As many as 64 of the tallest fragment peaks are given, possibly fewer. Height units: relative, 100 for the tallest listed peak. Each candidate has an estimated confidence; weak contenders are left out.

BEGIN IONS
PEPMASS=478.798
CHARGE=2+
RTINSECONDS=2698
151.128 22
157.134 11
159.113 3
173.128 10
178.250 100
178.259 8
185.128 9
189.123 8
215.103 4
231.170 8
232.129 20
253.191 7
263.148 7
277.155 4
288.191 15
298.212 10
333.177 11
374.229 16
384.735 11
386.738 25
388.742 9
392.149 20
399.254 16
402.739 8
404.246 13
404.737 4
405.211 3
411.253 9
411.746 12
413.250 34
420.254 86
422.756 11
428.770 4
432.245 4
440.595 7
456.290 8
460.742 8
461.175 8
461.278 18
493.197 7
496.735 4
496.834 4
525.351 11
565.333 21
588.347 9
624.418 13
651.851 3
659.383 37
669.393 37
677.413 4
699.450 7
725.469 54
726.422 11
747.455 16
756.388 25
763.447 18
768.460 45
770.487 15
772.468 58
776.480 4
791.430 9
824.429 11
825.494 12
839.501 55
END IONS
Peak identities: a(2) 157.134, b(2) 185.128, y(2)-17 215.103, y(2) 232.129, b(3) 298.212, y(3) 333.177, y(7)^2+ 386.738, b(8)-18^2+ 411.253, b(8)-17^2+ 411.746, b(8)^2+ 420.254, y(4) 432.245, b(5) 525.351, y(5) 588.347, b(6) 624.418, y(6) 659.383, b(7) 725.469, y(7) 772.468
Rank 1: ALIARVTNV (0.99)
Molecular formula: C42H77N13O12; Theoretical neutral mass: 955.5815 Da; From protein: Apoptosis-associated speck-like protein containing a CARD (PYCARD, Q9ULZ3); Protein's organism: Homo sapiens; Neutral mass: 955.581 Da; Residues whose order the peaks leave open: A1-L2
Probably co-isolated: KINEAIVAV (2+, m/z 478.79): y(2) 189.123, y(3) 288.191, b(6) 669.393, b(7) 768.460, b(8) 839.501

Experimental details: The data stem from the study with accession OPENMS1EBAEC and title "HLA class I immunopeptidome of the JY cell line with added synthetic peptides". Organism of origin: Homo sapiens. Sample conditions: strain: JY cell line. Peptides analyzed as is, no protease digest. Fragmentation method: CID.